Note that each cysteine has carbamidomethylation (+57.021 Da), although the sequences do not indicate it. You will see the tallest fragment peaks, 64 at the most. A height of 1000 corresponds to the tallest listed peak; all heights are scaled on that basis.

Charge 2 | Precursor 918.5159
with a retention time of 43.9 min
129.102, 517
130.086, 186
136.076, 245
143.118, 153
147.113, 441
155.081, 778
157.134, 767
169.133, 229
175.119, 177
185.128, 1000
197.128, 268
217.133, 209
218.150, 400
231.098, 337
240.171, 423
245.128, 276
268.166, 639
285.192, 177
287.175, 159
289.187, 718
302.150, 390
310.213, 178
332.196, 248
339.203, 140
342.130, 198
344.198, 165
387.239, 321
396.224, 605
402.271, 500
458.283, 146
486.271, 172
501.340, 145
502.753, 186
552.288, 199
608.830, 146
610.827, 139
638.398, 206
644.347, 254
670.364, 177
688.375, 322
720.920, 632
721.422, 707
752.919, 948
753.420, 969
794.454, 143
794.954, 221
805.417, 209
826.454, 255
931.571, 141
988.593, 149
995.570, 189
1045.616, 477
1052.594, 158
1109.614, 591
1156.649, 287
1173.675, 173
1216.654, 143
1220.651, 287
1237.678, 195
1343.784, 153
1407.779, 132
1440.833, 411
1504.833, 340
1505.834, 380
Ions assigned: b2 = 185.128 | y15 2+ M+1 = 753.420 | y15 2+ = 752.919 | a2 = 157.134 | y3 = 289.187 | y15-CH4SO 2+ M+1 = 721.422 | int(PGI) = 268.166 | y15-CH4SO 2+ = 720.920 | int(PGIQ) = 396.224 | y11 = 1109.614 | y1-H2O = 129.102 | y4 = 402.271 | y11-CH4SO = 1045.616 | y1 = 147.113 | y15-CH4SO = 1440.833 | y2 = 218.150 | int(FPG) = 302.150 | y15 M+1 = 1505.834 | y15 = 1504.833 | y12-NH3 = 1220.651 | y16 2+ = 826.454 | b3 = 332.196 | y16-CH4SO 2+ M+1 = 794.954 | y6 = 638.398 | y12 = 1237.678 | y9 = 995.570 | y1-NH3 = 130.086 | y12-CH4SO = 1173.675 | b5 = 486.271 | y10 = 1052.594 | y14-CH4SO = 1343.784 | y10-CH4SO = 988.593 | y5 = 501.340 | y16-CH4SO 2+ = 794.454 | y9-CH4SO = 931.571 | y12-NH3 2+ = 610.827 | y14 = 1407.779
Potential peptides:
* AIFPGIQGGPLM[Oxidation]HVIAAK 99%
Calculated monoisotopic mass: 1835.0128 Da | Mass error: +2.4 ppm | Explained intensity: 69% | Backbone bonds with an ion: 14 of 17 | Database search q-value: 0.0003 | Residues the ladder does not order: A1-I2, P10-M12

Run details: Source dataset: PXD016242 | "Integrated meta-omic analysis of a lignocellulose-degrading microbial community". The sample: organism: SEM1b microbial consortium (Ruminiclostridium thermocellum, Coprothermobacter proteolyticus, Methanothermobacter thermautotrophicus and others); material: cells from culture; medium: spruce cellulose medium; time: 23 h. Digest: trypsin. Acquisition: HCD on Q Exactive.